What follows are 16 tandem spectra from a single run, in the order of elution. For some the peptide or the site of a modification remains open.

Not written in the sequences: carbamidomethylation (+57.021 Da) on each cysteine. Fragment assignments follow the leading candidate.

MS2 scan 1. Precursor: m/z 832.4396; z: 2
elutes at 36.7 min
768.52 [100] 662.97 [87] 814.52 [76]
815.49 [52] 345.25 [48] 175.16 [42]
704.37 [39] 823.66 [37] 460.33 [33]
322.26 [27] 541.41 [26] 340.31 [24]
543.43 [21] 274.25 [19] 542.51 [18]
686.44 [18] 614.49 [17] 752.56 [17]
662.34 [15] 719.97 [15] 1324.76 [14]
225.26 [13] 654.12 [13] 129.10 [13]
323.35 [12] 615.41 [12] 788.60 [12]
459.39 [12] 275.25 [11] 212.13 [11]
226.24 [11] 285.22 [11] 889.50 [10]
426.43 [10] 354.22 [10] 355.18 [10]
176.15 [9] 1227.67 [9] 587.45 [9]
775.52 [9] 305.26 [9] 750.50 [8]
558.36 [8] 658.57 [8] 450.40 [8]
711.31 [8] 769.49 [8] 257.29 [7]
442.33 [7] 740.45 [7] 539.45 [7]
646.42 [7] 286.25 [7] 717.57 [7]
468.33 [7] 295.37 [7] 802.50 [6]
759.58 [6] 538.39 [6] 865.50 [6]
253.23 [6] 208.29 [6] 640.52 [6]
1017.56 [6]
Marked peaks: 175.16 = y1+ | 345.25 = y3+ | 460.33 = y4+ | 646.42 = y6+ | 889.50 = y8+ | 1017.56 = y9+ | 1227.67 = y11+ | 614.49 = y11++ | 1324.76 = y12+ | 662.97 = y12++ | 719.97 = y13++ | 768.52 = y14++ | 226.24 = b2+ | 340.31 = b3+ | 442.33 = y4-H2O+ | 558.36 = y5-NH3+ | 654.12 = y12-H2O++ | 759.58 = y14-H2O++ | 208.29 = b2-H2O+ | 322.26 = b3-H2O+ | 775.52 = b7+ or y7+ | 823.66 = parent-H2O++
Peptide call: KPNPPIKNEADN[Deamidated]GLR
How sure: 98%

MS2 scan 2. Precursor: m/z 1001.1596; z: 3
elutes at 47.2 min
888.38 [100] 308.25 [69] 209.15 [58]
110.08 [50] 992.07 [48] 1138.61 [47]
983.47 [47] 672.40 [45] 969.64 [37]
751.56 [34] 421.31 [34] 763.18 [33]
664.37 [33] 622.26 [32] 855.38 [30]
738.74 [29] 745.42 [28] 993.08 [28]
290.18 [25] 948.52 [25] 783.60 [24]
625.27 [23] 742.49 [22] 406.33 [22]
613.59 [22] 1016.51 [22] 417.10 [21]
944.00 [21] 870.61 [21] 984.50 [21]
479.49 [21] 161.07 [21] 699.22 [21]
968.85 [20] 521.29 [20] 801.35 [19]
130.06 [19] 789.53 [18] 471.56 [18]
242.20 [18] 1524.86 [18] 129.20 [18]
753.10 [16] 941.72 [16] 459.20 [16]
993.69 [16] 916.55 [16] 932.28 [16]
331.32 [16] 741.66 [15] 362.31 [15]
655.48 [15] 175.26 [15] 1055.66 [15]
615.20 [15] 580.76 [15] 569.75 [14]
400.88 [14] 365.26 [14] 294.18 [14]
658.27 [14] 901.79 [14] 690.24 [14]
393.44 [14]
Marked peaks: 294.18 = y2+ | 664.37 = y6+ | 888.38 = y8+ | 1138.61 = y10+ | 569.75 = y10++ | 738.74 = y13++ | 789.53 = y14++ | 993.69 = y18++ | 209.15 = b2+ | 308.25 = b3+ | 421.31 = b4+ | 672.40 = b6+ | 400.88 = b7++ | 1016.51 = b9+ | 580.76 = b11++ | 763.18 = b14++ | 622.26 = b17+++ | 129.20 = y1-H2O+ | 130.06 = y1-NH3+ | 290.18 = b3-H2O+ | 992.07 = b18-H2O++ | 110.08 = Imm-H
Peptide call: HAVIHNQTN[Deamidated]GSTYTPLQHIHSGQGQFK
How sure: 85%
Runners-up: HAVIHNQ[Deamidated]TNGSTYTPLQHIHSGQGQFK 10%

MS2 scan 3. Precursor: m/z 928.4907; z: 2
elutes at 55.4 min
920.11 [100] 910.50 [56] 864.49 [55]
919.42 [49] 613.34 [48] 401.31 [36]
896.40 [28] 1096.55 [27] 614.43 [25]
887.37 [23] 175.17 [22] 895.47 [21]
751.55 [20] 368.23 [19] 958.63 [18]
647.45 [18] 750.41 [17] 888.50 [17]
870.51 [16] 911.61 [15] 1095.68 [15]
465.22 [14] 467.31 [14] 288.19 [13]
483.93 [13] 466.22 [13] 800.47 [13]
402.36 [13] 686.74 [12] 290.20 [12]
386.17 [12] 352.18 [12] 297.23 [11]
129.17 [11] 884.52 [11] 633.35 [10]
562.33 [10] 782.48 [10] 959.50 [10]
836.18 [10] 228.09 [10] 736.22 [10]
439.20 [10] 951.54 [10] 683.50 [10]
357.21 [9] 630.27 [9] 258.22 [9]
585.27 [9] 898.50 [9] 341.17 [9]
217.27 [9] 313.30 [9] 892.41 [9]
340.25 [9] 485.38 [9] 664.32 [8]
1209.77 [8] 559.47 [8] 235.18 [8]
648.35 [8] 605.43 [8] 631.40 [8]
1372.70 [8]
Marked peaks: 175.17 = y1+ | 288.19 = y2+ | 401.31 = y3+ | 613.34 = y5+ | 750.41 = y6+ | 887.37 = y7+ | 958.63 = y8+ | 1095.68 = y9+ | 736.22 = y12++ | 647.45 = b7+ | 870.51 = y7-NH3+ | 297.23 = b4-NH3+ | 368.23 = b5-NH3+ | 467.31 = b6-NH3+ | 630.27 = b7-NH3+ | 951.54 = b10-NH3+ | 357.21 = a5+ | 919.42 = parent-H2O++ | 402.36 = y3+ iso1 | 614.43 = y5+ iso1 | 648.35 = b7+ iso1 | 959.50 = y8+ iso1
Peptide call: QGAGAVYLHAHHPDILR as its M+1 isotope
How sure: 99%

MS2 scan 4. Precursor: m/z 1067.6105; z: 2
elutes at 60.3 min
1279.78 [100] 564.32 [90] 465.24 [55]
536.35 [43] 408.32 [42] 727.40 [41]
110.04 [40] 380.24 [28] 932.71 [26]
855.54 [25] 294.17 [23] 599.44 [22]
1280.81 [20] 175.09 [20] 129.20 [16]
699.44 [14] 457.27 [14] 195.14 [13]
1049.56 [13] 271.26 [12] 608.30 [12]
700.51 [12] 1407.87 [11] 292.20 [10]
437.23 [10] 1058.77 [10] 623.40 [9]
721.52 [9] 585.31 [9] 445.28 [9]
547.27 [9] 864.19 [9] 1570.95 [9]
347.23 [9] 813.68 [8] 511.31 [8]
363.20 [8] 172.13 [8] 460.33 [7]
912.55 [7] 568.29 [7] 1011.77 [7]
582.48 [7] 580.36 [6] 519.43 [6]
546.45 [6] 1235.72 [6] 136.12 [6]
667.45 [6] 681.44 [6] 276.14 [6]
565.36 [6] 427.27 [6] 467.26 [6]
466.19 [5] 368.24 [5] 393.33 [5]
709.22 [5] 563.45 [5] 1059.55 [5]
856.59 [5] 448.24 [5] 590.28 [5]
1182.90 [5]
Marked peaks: 175.09 = y1+ | 599.44 = y5+ | 700.51 = y6+ | 813.68 = y7+ | 912.55 = y8+ | 1011.77 = y9+ | 563.45 = y10++ | 1182.90 = y11+ | 1279.78 = y12+ | 1407.87 = y13+ | 1570.95 = y14+ | 864.19 = y16++ | 932.71 = y17++ | 172.13 = b2+ | 408.32 = b4+ | 465.24 = b5+ | 564.32 = b6+ | 727.40 = b7+ | 855.54 = b8+ | 582.48 = y5-NH3+ | 448.24 = b5-NH3+ | 546.45 = b6-H2O+ | 547.27 = b6-NH3+ | 380.24 = a4+ | 437.23 = a5+ | 536.35 = a6+ | 699.44 = a7+ | 271.26 = b3+ or y2-NH3+ | 1058.77 = parent-H2O++ | 110.04 = Imm-H | 136.12 = Imm-Y | 466.19 = b5+ iso1 | 565.36 = b6+ iso1 | 856.59 = b8+ iso1 | 1280.81 = y12+ iso1
Peptide call: GNVHGVYKPGNVVLTPTILR
How sure: 99%

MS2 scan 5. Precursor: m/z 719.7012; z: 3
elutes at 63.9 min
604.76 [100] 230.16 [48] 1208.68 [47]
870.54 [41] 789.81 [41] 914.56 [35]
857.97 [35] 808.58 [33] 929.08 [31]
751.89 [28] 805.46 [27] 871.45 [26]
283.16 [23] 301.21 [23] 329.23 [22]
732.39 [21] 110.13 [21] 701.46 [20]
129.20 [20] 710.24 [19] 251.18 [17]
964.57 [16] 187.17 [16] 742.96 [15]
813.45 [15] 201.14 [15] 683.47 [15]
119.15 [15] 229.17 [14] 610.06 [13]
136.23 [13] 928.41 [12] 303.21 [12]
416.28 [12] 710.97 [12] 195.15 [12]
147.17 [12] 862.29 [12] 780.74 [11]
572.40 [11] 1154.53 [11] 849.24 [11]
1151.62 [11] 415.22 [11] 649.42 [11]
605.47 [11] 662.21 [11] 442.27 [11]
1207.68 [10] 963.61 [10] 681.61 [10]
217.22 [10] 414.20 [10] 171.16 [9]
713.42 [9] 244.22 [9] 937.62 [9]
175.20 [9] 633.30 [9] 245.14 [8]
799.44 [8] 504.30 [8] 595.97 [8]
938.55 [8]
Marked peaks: 175.20 = y1+ | 813.45 = y6+ | 870.54 = y7+ | 504.30 = y8++ | 1151.62 = y10+ | 633.30 = y11++ | 683.47 = y12++ | 751.89 = y13++ | 808.58 = y14++ | 857.97 = y15++ | 914.56 = y16++ | 662.21 = y18+++ | 230.16 = b3+ | 329.23 = b4+ | 442.27 = b5+ | 301.21 = a4+ | 110.13 = Imm-H | 136.23 = Imm-Y | 871.45 = y7+ iso1
Peptide call: GDGVIVLHTIGSHGPTYYNR as its M+1 isotope
How sure: 99%

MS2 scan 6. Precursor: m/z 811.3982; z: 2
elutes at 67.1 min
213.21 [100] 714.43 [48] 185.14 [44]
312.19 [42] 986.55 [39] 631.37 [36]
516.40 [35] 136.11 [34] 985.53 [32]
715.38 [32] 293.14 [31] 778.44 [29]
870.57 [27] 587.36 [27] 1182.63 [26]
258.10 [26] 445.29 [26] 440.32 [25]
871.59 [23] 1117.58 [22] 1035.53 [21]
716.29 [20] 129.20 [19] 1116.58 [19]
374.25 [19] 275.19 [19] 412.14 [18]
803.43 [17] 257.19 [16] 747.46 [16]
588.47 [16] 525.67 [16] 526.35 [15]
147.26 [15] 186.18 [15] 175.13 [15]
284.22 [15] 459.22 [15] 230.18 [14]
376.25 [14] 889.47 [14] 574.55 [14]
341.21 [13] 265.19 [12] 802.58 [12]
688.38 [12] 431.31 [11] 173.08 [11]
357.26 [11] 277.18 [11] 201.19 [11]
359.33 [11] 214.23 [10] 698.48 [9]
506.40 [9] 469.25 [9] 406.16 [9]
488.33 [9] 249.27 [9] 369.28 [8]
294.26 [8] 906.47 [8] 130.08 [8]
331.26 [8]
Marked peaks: 147.26 = y1+ | 275.19 = y2+ | 374.25 = y3+ | 445.29 = y4+ | 516.40 = y5+ | 631.37 = y6+ | 778.44 = y7+ | 906.47 = y8+ | 1035.53 = y9+ | 1182.63 = y10+ | 747.46 = y13++ | 341.21 = b4+ | 440.32 = b5+ | 587.36 = b6+ | 257.19 = y2-H2O+ | 357.26 = y3-NH3+ | 889.47 = y8-NH3+ | 688.38 = a7+ | 129.20 = b2+ or y1-H2O+ | 802.58 = parent-H2O++
Peptide call: GAPDVFEQFN[Deamidated]AAVQK
How sure: 99%

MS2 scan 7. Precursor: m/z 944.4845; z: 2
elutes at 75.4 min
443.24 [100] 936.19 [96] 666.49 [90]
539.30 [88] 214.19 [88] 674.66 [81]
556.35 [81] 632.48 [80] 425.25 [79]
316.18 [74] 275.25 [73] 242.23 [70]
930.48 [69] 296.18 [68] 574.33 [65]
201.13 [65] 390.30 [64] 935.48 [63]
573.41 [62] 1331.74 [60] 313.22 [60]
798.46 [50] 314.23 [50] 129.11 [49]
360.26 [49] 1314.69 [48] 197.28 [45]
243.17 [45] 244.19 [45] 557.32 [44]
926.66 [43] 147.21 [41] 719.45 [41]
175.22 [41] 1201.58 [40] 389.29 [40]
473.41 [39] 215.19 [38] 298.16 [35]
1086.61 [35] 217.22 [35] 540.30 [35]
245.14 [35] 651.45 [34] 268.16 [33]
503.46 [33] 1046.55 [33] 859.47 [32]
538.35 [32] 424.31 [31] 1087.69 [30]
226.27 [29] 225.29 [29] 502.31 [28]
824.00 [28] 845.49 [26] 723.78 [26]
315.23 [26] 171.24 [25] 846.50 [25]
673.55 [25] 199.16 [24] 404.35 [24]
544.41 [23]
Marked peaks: 147.21 = y1+ | 275.25 = y2+ | 390.30 = y3+ | 503.46 = y4+ | 574.33 = y5+ | 673.55 = y6+ | 859.47 = y7+ | 544.41 = y9++ | 1331.74 = y11+ | 666.49 = y11++ | 723.78 = y12++ | 824.00 = y14++ | 242.23 = b2+ | 313.22 = b3+ | 1314.69 = b11+ | 129.11 = y1-H2O+ | 556.35 = y5-H2O+ | 225.29 = b2-NH3+ | 296.18 = b3-NH3+ | 425.25 = b4-NH3+ | 539.30 = b5-H2O+ | 214.19 = a2+ | 935.48 = parent-H2O++ | 540.30 = b5-H2O+ iso1
Peptide call: QLAEDPFNNWVALN[Deamidated]KK
How sure: 85%

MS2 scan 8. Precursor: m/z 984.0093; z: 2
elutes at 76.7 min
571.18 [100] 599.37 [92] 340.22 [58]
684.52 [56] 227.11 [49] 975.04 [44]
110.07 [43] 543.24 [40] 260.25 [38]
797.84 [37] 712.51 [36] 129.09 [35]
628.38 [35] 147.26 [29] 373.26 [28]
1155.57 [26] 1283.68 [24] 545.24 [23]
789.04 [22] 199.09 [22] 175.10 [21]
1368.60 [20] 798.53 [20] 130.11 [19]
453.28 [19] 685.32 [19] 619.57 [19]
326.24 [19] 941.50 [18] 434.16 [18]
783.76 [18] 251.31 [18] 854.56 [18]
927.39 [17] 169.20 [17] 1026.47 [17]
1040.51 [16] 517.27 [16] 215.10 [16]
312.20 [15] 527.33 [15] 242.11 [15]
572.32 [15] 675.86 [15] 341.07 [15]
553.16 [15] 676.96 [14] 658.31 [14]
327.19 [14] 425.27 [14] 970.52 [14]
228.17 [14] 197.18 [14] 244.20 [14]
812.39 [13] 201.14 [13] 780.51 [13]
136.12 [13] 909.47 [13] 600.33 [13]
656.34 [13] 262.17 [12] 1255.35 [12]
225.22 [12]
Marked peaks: 260.25 = y2+ | 373.26 = y3+ | 599.37 = y5+ | 712.51 = y6+ | 941.50 = y8+ | 1040.51 = y9+ | 1155.57 = y10+ | 1283.68 = y11+ | 434.16 = b3+ | 571.18 = b4+ | 812.39 = b6+ | 927.39 = b7+ | 1026.47 = b8+ | 628.38 = b10++ | 1368.60 = b11+ | 797.84 = b13++ | 854.56 = b14++ | 129.09 = y1-H2O+ | 242.11 = y2-H2O+ | 553.16 = b4-H2O+ | 909.47 = b7-H2O+ | 543.24 = a4+ | 656.34 = a5+ | 975.04 = parent-H2O++ | 110.07 = Imm-H | 136.12 = Imm-Y | 572.32 = b4+ iso1 | 600.33 = y5+ iso1
Peptide call: [Delta:H(2)C(2)]-EYDHIKDVNDLPELLK
How sure: 70%

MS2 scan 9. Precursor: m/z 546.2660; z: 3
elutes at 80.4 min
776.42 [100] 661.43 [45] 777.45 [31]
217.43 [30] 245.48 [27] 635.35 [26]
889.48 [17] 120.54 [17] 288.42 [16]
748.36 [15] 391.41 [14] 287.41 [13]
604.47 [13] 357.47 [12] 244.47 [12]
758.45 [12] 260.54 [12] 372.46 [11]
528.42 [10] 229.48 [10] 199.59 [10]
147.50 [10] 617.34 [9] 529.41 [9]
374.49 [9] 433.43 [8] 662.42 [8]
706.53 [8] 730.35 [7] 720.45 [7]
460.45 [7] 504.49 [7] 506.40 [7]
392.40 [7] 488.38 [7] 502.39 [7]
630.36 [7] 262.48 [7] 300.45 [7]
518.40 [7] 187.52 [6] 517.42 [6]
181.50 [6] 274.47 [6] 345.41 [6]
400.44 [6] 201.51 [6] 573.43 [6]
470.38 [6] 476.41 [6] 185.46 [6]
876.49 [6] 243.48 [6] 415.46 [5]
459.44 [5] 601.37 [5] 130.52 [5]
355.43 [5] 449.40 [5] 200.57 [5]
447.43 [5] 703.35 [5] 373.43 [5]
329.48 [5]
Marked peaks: 260.54 = y2+ | 604.47 = y5+ | 661.43 = y6+ | 776.42 = y7+ | 889.48 = y8+ | 449.40 = b4+ | 506.40 = b5+ | 635.35 = b6+ | 748.36 = b7+ | 517.42 = b10++ | 433.43 = y3-NH3+ | 758.45 = y7-H2O+ | 488.38 = b5-H2O+ | 617.34 = b6-H2O+ | 662.42 = y6+ iso1 | 777.45 = y7+ iso1
Peptide call: DEFGGELIDGGPW[Trp->Kynurenin]LK
How sure: 85%

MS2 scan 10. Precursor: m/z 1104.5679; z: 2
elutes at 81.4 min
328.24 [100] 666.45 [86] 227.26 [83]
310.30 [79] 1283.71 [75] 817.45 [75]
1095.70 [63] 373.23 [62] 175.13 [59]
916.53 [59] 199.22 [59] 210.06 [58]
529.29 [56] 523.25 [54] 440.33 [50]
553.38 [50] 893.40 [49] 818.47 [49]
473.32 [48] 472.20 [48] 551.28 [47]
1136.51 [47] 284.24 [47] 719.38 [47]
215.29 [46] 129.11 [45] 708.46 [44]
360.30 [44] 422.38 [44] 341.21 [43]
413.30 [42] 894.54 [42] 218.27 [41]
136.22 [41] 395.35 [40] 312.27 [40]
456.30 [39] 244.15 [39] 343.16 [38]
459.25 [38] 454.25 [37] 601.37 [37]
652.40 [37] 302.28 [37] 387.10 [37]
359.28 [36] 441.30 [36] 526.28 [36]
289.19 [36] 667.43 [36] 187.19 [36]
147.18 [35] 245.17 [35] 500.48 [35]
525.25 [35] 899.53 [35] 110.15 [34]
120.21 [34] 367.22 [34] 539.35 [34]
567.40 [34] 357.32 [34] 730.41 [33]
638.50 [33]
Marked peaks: 147.18 = y1+ | 218.27 = y2+ | 289.19 = y3+ | 360.30 = y4+ | 523.25 = y5+ | 638.50 = y6+ | 1136.51 = y12+ | 227.26 = b2+ | 328.24 = b3+ | 129.11 = y1-H2O+ | 310.30 = b3-H2O+ | 567.40 = b6-H2O+ | 666.45 = b7-H2O+ | 199.22 = a2+ | 1095.70 = parent-H2O++ | 136.22 = Imm-Y | 667.43 = b7-H2O+ iso1
Peptide call: IITIGSVVGTMGNAGQAN[Deamidated]YAAAK
How sure: 50%
Runners-up: IITIGSVVGTMGN[Deamidated]AGQANYAAAK 25%; IITIGSVVGTMGNAGQ[Deamidated]ANYAAAK 15%

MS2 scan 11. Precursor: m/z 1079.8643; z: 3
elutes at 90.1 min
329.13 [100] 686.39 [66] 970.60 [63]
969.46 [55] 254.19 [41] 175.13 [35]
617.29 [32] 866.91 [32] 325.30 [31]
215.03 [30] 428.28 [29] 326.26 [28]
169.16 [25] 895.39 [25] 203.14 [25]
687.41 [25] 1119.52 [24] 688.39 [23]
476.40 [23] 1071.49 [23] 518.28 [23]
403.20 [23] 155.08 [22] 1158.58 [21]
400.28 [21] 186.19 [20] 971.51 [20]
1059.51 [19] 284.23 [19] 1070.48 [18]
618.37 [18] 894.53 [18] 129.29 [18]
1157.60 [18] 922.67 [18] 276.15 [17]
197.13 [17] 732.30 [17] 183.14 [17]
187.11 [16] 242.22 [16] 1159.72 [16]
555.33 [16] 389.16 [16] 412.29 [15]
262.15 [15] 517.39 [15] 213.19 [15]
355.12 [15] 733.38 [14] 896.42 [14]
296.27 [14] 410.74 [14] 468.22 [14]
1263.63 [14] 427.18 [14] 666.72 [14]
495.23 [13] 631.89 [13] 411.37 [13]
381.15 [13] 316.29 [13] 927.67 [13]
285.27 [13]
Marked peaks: 175.13 = y1+ | 262.15 = y2+ | 476.40 = y4+ | 686.39 = y6+ | 969.46 = y8+ | 1070.48 = y9+ | 1157.60 = y10+ | 242.22 = b2-H2O+ | 329.13 = a3+ | 927.67 = y17++ or b17++ | 687.41 = y6+ iso1
Peptide call: KMPPSEQAQEEEDSGPLNLSTPWPITLSR
How sure: 65%
Runners-up: KM[Oxidation]PPSEPAQEEEESGPLNLSTPWPITLSR as its M+1 isotope 25%

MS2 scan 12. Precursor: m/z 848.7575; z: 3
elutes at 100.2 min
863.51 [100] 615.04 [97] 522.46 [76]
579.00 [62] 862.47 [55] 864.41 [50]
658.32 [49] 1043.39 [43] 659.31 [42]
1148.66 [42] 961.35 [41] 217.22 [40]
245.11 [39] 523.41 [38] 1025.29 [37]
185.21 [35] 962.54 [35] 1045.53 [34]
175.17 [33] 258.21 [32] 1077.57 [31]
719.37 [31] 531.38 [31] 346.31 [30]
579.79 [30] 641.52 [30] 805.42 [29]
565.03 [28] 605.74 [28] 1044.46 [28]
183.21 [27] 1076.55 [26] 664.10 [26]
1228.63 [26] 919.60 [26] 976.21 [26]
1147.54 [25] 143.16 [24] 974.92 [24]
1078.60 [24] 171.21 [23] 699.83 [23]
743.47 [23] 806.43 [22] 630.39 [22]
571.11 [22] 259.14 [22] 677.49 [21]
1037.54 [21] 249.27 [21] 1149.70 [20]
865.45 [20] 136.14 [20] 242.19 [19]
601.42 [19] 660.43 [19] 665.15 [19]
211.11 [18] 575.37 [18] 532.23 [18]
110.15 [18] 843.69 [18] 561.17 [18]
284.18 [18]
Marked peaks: 175.17 = y1+ | 561.17 = y4+ | 658.32 = y5+ | 805.42 = y6+ | 862.47 = y7+ | 961.35 = y8+ | 1076.55 = y9+ | 1147.54 = y10+ | 258.21 = b3+ | 284.18 = b6++ | 1043.39 = b10+ | 522.46 = b10++ | 579.00 = b11++ | 664.10 = b13++ | 699.83 = b14++ | 110.15 = Imm-H | 1044.46 = b10+ iso1
Peptide call: SGIAHTM[Oxidation]EEALAVAADVGFPCIIR
How sure: 99%

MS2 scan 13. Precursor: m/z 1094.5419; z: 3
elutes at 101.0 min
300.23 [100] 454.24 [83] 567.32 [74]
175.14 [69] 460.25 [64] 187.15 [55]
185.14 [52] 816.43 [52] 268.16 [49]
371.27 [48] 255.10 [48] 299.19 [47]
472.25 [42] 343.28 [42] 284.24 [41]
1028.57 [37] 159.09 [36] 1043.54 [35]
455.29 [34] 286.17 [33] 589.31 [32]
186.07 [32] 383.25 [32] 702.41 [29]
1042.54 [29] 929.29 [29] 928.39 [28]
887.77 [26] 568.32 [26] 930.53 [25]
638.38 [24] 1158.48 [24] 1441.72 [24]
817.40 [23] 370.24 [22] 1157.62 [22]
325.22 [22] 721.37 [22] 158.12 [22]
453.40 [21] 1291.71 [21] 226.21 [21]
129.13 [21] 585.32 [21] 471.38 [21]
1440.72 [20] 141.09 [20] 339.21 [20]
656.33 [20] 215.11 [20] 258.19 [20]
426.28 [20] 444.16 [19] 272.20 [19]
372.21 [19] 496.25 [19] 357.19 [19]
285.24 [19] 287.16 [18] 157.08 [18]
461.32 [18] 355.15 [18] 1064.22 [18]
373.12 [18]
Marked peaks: 175.14 = y1+ | 460.25 = y4+ | 589.31 = y5+ | 702.41 = y6+ | 816.43 = y7+ | 1042.54 = y9+ | 1157.62 = y10+ | 1440.72 = y13+ | 928.39 = y17++ | 187.15 = b2+ | 300.23 = b3+ | 371.27 = b4+ | 472.25 = b5+ | 585.32 = b6+ | 656.33 = b7+ | 157.08 = y1-H2O+ | 158.12 = y1-NH3+ | 454.24 = b5-H2O+ | 567.32 = b6-H2O+ | 638.38 = b7-H2O+ | 159.09 = a2+ | 272.20 = a3+ | 455.29 = b5-H2O+ iso1 | 461.32 = y4+ iso1 | 817.40 = y7+ iso1
Peptide call: N[Deamidated]ALATLAQDQEASLGDNKPADDLLNLEGLDR
How sure: 95%

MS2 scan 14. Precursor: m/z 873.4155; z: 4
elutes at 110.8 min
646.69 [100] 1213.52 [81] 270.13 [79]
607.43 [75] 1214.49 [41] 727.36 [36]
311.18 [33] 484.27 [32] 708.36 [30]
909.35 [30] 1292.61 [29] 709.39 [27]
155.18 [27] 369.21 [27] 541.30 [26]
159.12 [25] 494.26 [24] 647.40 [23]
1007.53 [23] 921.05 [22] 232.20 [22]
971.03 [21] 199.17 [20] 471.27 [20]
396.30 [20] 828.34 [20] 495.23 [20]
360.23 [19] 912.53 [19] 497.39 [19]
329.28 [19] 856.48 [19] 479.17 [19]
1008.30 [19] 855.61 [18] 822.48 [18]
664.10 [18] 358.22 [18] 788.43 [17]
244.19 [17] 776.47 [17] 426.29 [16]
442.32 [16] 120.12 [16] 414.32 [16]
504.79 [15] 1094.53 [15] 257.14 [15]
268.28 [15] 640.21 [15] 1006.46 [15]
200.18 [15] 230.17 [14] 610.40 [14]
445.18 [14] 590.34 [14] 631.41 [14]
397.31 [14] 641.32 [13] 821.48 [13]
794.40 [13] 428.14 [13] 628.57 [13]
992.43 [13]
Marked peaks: 360.23 = y3+ | 590.34 = y5+ | 727.36 = y6+ | 856.48 = y7+ | 1213.52 = y10+ | 607.43 = y10++ | 664.10 = y11++ | 921.05 = y17++ | 270.13 = b2+ | 369.21 = b3+ | 484.27 = b4+ | 794.40 = b6+ | 909.35 = b7+ | 647.40 = b5+ or y18+++ | 120.12 = Imm-F | 1214.49 = y10+ iso1
Peptide call: [Delta:H(2)C(2)]-DQVDYM[Oxidation]DVSTQQVVSVGASLIPFLEHDDANR
How sure: 85%

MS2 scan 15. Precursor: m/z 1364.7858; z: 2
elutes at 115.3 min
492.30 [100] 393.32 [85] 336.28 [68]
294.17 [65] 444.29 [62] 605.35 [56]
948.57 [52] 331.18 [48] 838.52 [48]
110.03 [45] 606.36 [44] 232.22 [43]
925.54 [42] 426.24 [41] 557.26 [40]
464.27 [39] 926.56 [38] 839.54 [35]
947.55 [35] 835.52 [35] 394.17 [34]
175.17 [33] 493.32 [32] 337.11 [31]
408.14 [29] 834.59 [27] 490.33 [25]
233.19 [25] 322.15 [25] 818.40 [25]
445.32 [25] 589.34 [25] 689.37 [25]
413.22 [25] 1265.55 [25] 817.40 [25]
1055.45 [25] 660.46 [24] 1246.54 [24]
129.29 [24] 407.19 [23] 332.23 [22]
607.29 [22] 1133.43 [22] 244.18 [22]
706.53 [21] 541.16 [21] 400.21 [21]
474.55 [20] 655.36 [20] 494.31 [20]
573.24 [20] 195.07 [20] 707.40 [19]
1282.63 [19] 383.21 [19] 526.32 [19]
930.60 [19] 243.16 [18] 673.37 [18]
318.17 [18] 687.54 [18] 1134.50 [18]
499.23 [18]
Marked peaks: 175.17 = y1+ | 232.22 = y2+ | 331.18 = y3+ | 444.29 = y4+ | 557.26 = y5+ | 838.52 = y8+ | 925.54 = y9+ | 336.28 = b3+ | 393.32 = b4+ | 492.30 = b5+ | 605.35 = b6+ | 706.53 = b7+ | 834.59 = b8+ | 947.55 = b9+ | 426.24 = y4-H2O+ | 318.17 = b3-H2O+ | 689.37 = b7-NH3+ | 817.40 = b8-NH3+ | 930.60 = b9-NH3+ | 464.27 = a5+ | 110.03 = Imm-H | 445.32 = y4+ iso1 | 493.32 = b5+ iso1
Peptide call: VVHGVLTQLGELAQQVESPALIIVGR as its M+2 isotope
How sure: 98%

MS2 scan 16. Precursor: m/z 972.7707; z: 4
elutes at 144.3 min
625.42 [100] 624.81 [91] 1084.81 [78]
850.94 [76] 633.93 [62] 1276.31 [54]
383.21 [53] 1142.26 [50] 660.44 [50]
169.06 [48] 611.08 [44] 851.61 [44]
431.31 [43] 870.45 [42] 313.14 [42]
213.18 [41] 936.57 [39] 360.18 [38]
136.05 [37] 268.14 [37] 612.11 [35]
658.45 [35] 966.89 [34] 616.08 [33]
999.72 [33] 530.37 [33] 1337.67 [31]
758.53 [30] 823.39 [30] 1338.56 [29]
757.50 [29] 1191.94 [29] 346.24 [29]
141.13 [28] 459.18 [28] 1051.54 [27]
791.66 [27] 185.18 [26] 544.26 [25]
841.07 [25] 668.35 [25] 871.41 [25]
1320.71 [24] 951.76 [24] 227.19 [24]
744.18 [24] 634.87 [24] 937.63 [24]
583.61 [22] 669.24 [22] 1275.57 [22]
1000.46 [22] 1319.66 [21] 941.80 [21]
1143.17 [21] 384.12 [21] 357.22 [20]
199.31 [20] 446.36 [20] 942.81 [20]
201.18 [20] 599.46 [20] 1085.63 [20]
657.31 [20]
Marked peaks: nothing assigned
Peptide call: none found

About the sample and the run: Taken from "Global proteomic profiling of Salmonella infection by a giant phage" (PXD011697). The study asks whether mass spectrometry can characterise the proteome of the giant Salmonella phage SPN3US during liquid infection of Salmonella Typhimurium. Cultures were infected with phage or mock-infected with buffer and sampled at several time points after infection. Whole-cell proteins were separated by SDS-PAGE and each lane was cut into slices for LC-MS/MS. Cells pelleted, boiled in SDS buffer, separated on 12% SDS-PAGE, each lane cut into six slices, reduced (TCEP), alkylated (iodoacetamide), trypsin digested in gel; HPLC-ESI-MS/MS on Orbitrap Fusion Lumos. The sample: organism: Salmonella enterica serovar Typhimurium; material: cells; medium: M9CA medium with glucose. Digestion: trypsin. Note that the instrument was Orbitrap Fusion Lumos. MS2 resolution: low (0.5 m/z tolerance).